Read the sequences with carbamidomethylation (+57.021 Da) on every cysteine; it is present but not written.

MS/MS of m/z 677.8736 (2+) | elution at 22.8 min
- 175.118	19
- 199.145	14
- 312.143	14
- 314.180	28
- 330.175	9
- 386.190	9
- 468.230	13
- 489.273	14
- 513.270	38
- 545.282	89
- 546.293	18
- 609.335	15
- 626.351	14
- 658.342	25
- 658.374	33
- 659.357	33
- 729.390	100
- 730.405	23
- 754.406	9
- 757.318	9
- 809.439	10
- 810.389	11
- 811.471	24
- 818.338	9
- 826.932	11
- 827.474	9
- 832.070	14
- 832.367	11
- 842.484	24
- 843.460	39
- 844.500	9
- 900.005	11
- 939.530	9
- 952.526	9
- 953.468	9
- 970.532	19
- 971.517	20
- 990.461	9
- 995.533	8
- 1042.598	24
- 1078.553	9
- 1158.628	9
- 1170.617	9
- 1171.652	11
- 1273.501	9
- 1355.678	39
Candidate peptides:
1. AIEAQLALGAQNR (99%)
Modified residues: none
Chemical formula: C57H99N19O19
Calculated monoisotopic mass: 1353.7365 Da
Explained intensity: 40%
Measured neutral mass: 1353.733 Da
Order not shown by the fragments: A1-I2, E3-A4, G9-N12
Ion assignments: y1 175.118, y5 545.282, y6 658.374, y7 729.390, y8 842.484, y9 970.532, y11 1170.617, b5 513.270, b6 626.351, b6-NH3 609.335

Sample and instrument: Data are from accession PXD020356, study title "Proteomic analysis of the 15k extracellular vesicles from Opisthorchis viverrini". Derived from Opisthorchis viverrini. Recorded for this sample: material: extracellular vesicles pelleting at 15,000 g (microvesicles); extract: EV cargo (luminal) proteins. Enzymatic digestion was performed using trypsin. The instrument used was TripleTOF 6600.